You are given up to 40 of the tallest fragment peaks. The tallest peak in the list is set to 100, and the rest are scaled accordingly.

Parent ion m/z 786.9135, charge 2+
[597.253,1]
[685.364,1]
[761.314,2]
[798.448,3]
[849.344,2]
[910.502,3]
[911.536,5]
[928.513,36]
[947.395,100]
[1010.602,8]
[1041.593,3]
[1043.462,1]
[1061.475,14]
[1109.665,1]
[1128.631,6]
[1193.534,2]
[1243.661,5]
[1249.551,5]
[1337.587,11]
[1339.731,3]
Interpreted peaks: 928.513 is y8+, 1041.593 is y9+, 1128.631 is y10+, 1243.661 is y11+, 910.502 is y8-H2O+, 1339.731 is y12-NH3+
Shortlist: {"SEIDSLPTELDVVR": "90%"}
Modifications: none | Formula: C67H113N17O26 | Calculated monoisotopic mass: 1571.8043 Da | Mass error: +5.2 ppm | Matched intensity: 26% | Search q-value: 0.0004 | Order taken from the database: S1-I3, P7-R14

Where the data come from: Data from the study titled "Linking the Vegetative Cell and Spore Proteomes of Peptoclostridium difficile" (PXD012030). The biological source of the sample is Clostridioides difficile 630. Sample conditions: strain: 630; method: 15N metabolic labelling; ZIC-HILIC fractionation; nanoLC FT-ICR MS/MS. Peptides were generated by digestion with trypsin.